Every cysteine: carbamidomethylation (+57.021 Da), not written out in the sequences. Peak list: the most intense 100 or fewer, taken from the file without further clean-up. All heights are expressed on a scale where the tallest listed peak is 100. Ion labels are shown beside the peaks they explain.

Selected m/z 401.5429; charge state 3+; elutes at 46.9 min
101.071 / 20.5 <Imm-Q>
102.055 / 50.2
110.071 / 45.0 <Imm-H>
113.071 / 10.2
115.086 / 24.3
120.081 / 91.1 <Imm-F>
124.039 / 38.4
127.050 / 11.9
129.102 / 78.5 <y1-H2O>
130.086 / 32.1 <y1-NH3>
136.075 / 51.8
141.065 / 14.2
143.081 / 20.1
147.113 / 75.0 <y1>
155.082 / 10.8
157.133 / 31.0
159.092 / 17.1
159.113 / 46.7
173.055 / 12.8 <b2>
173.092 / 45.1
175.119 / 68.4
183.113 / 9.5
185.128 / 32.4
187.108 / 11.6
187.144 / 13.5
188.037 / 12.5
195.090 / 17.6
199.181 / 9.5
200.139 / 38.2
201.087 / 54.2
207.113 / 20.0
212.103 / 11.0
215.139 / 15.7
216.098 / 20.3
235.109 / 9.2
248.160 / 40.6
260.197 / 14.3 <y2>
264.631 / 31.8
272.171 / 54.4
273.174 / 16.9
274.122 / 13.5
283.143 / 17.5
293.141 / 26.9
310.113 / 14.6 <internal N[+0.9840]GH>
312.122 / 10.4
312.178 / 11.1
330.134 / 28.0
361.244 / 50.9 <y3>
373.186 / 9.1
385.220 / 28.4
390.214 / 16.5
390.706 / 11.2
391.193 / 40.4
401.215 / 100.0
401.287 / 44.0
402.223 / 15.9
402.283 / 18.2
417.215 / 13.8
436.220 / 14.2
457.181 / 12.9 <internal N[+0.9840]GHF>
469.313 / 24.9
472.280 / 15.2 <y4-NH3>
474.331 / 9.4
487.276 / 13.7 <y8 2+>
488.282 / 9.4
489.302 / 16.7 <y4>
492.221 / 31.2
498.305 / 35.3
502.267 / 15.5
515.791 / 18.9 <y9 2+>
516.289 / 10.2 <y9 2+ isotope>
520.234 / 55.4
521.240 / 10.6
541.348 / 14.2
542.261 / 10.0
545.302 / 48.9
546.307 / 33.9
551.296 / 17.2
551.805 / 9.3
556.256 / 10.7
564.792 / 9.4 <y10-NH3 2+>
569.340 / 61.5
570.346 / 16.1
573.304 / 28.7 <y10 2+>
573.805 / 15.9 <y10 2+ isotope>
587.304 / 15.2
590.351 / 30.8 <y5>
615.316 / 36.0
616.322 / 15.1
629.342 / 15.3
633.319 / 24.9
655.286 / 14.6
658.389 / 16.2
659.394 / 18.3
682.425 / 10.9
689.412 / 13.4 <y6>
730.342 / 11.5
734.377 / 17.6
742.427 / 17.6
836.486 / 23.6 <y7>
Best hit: GN[+0.9840]GHFVTQTLK - confident
Modifications: deamidation on N2
Error: -1.9 ppm
Bond coverage: 10 of 10

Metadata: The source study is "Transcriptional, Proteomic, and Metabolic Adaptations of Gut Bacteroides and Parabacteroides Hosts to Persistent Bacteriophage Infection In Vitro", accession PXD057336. Digestion of the proteins employed trypsin. Instrument = Orbitrap Exploris 480; fragmentation = HCD.